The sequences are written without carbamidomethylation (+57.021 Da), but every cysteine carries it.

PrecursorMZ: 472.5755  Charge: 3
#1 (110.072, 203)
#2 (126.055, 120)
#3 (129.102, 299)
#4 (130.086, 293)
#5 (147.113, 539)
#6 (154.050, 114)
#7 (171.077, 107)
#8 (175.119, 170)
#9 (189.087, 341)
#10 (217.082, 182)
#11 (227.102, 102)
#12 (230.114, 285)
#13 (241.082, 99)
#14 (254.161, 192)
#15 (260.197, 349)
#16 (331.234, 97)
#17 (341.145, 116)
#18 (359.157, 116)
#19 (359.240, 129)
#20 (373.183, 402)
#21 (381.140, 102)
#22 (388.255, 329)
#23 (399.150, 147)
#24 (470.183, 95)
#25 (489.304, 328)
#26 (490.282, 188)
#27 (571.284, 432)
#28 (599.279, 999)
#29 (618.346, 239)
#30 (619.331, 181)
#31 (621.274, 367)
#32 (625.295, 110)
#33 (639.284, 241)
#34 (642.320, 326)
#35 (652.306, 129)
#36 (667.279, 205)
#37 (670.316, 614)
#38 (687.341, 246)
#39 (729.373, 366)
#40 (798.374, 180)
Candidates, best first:
  SERPEAQETGAIK (very strong, 99%)
Chemical formula: C58H98N18O23
Precursor mass error: -0.4 ppm
Share of listed intensity explained: 72%
Bonds covered: 10 of 12
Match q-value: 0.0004
Neutral mass: 1414.705 Da
Annotation: y1-H2O+ at 129.10 | y1-NH3+ at 130.09 | y1+ at 147.11 | a2+ at 189.09 | b2+ at 217.08 | int(PE) at 227.10 | int(TGA) at 230.11 | int(RP) at 254.16 | y2+ at 260.20 | y3+ at 331.23 | int(QET-H2O) at 341.15 | int(QET) at 359.16 | b3+ at 373.18 | y4+ at 388.26 | y5+ at 489.30 | a5+ at 571.28 | b5+ at 599.28 | y6+ at 618.35 | a6+ at 642.32 | b6-H2O+ at 652.31 | b6+ at 670.32 | y7-NH3+ at 729.37 | b7+ at 798.37

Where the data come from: The study covers Spodoptera frugiperda and Trichoplusia ni. Conditions of this sample: strain: Sf21; material: cells; extract: tryptic peptides, high pH reversed-phase prefractionated; method: MaxQuant Andromeda peak list, HCD FTMS. For digestion, trypsin was used. Charge deconvolution was applied to those fragments whose charge was readable.